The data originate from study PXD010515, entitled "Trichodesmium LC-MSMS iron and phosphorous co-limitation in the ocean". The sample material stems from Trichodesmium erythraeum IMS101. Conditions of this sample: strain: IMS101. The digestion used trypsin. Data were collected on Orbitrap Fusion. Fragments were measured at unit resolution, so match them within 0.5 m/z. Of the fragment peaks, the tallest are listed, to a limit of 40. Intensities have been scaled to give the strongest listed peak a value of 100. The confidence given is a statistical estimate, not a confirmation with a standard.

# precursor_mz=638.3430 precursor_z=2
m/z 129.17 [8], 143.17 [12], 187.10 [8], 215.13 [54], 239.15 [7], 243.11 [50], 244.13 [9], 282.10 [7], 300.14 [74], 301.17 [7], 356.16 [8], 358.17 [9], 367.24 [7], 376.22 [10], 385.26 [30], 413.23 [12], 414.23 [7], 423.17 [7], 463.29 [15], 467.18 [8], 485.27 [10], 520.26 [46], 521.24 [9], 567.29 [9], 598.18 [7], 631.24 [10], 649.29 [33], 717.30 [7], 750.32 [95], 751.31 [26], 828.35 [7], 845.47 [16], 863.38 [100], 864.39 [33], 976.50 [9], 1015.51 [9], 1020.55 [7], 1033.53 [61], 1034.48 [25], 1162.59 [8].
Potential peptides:
#1 LEGILTEGSQTK, probability 0.99
Molecular formula: C54H94N14O21; Explained intensity: 86%; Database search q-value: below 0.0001; From protein: Cofactor assembly of complex C subunit B (Tery_3914, Q10XS8)
Explained peaks:
m/z 129.17: y1-H2O
m/z 215.13: a2
m/z 243.11: b2
m/z 282.10: b3-H2O
m/z 300.14: b3
m/z 358.17: y3-H2O
m/z 376.22: y3
m/z 385.26: a4
m/z 413.23: b4
m/z 423.17: y8-H2O 2+
m/z 463.29: y4
m/z 520.26: y5
m/z 521.24: y5 iso1
m/z 631.24: y6-H2O
m/z 649.29: y6
m/z 750.32: y7
m/z 751.31: y7 iso1
m/z 845.47: y8-H2O
m/z 863.38: y8
m/z 864.39: y8 iso1
m/z 976.50: y9
m/z 1015.51: y10-H2O
m/z 1033.53: y10
m/z 1034.48: y10 iso1
m/z 1162.59: y11